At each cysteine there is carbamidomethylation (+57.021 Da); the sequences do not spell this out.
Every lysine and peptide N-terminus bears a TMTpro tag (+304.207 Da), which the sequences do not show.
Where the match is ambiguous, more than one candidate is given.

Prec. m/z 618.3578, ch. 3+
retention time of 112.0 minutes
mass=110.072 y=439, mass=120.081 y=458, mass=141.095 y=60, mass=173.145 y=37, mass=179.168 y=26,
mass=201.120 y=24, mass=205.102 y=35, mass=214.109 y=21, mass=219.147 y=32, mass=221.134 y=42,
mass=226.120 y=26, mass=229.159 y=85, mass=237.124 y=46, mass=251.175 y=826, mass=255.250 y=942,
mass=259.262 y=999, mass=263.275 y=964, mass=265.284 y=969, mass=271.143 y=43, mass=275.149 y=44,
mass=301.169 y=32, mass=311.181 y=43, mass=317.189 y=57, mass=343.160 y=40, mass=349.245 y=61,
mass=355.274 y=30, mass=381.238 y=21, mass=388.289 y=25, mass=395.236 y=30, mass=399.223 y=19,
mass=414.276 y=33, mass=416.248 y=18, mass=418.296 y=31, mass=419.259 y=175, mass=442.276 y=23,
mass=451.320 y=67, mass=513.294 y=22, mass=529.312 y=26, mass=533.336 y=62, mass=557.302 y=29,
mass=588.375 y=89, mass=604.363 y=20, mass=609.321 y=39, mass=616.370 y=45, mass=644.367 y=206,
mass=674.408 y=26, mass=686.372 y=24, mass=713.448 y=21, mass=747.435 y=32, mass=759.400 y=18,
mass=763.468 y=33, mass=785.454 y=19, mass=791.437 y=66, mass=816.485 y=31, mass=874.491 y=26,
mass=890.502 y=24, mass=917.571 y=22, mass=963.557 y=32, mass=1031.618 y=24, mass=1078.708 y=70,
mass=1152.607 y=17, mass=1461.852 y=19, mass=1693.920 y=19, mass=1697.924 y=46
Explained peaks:
* 451.320 = y1 +K
* 588.375 = y2 +H
* 816.485 = y4 +DI
* 963.557 = y5 +F
* 419.259 = b1 +N
* 644.367 = b3 +PQ
* 791.437 = b4 +F
* 890.502 = b5 +V
* 1152.607 = b7 +FD
* 616.370 = a3
* 110.072 = H immonium
* 120.081 = F immonium
Proposed sequence: NPQFVFDIHK
Conf.: 0.99
Calculated mass: 1852.0492 Da
Cleavages seen: 8 of 9
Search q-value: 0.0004
Order not fixed by the main ion series: P2-Q3

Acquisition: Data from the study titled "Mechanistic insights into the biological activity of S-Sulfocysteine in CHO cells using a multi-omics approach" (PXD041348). Organism(s): Cricetulus griseus. The sample: run type: fraction series; strain: CHO-K1 GS; material: cells; extract: tryptic peptides, high pH reversed-phase fraction; fraction: fraction 4. The proteins underwent trypsin digestion. Data acquired on timsTOF Pro.